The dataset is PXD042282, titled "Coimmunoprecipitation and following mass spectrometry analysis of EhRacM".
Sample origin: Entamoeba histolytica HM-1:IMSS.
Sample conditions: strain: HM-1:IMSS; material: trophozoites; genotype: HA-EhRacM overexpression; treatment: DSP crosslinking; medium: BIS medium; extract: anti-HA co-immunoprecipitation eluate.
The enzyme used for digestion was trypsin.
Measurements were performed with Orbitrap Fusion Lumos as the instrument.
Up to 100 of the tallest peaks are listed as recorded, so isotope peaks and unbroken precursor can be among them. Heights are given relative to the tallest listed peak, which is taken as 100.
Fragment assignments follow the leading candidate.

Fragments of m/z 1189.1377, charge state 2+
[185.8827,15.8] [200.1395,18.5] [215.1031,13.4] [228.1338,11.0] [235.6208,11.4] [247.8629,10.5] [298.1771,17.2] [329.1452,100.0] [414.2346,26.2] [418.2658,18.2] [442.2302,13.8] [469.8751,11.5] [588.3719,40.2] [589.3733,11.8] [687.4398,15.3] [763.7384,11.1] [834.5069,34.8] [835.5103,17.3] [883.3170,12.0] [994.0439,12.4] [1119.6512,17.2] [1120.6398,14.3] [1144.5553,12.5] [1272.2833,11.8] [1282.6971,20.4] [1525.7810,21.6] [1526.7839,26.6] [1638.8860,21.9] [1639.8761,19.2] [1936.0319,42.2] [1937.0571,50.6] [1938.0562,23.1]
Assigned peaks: 200.14 int(NI-CO) | 215.10 b2+ | 228.13 int(NI) | 298.18 int(IPS) | 329.15 b3+ | 414.23 a4+ | 418.27 y4+ | 442.23 b4+ | 588.37 y6+ | 589.37 y6+ 13C | 687.44 y7+ | 834.51 y8+ | 835.51 y8+ 13C | 1119.65 y11+ | 1282.70 y12+ | 1525.78 y14+ | 1526.78 y14+ 13C | 1638.89 y15+ | 1639.88 y15+ 13C | 1936.03 y18+
Top hit: VDNIPSLLNEYDAVFVGIGTLK (confidence 99%)
Formula: C109H173N25O34; Precursor error: +1.3 ppm; Intensity explained: 72%; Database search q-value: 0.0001; Protein: Glutamate synthase beta subunit, putative (EHI_110520, C4LUA1); Order not fixed by the main ion series: V1-D2, P5-L7, N9-E10, D12-V14, G17-I18, G19-K22